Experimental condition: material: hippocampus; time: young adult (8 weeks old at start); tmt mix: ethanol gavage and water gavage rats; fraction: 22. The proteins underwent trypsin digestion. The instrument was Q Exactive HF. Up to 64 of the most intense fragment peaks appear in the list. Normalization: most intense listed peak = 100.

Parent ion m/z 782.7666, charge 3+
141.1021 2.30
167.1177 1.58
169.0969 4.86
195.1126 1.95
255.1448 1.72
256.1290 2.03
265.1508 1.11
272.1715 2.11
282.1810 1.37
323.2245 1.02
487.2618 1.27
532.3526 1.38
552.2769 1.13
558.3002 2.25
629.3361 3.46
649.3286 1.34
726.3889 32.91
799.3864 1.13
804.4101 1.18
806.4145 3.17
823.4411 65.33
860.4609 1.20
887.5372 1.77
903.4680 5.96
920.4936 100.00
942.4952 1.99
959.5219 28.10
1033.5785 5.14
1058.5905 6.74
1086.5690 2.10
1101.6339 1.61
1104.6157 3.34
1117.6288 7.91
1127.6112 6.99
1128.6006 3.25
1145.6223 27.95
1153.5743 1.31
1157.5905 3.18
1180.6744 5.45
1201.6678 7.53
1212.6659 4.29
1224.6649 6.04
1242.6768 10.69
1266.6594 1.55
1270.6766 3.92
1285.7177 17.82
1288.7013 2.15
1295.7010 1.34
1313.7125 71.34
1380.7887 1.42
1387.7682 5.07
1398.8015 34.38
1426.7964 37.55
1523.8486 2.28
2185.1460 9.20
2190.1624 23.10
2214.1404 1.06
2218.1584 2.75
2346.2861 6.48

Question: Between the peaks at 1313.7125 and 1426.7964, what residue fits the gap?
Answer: The gap is 113.0839, which matches leucine or isoleucine (L/I), residue mass 113.0841.

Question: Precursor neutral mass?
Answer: The calculation (m/z − 1.00728) × 3 returns 2345.278 Da.

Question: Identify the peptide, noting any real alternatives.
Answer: [TMTpro]-ARPAGSDVSPALPPPAASQPR (high, 99%)

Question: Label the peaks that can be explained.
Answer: internal-PA-CO (141.1021); internal-PP-CO (167.1177); internal-PA (169.0969); internal-PP (195.1126); y2-NH3 (255.1448); internal-SPA (256.1290); y2 (272.1715); internal-PAL (282.1810); y4 (487.2618); b2 (532.3526); internal-PPAASQ (552.2769); y5 (558.3002); y6 (629.3361); y7 (726.3889); y8-NH3 (806.4145); y8 (823.4411); y9-NH3 (903.4680); y9 (920.4936); b7-NH3 (942.4952); b7 (959.5219); y10 (1033.5785); b8 (1058.5905); y11 (1104.6157); a9 (1117.6288); b9-H2O (1127.6112); b9-NH3 (1128.6006); b9 (1145.6223); y12 (1201.6678); b10-H2O (1224.6649); b10 (1242.6768); a11 (1285.7177); y13 (1288.7013); b11-H2O (1295.7010); b11 (1313.7125); y14 (1387.7682); a12 (1398.8015); b12 (1426.7964); b13 (1523.8486); precursor (2346.2861)

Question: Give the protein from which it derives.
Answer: Serine/threonine-protein kinase 32C (Stk32c, D4A3D9), residues 24 to 44.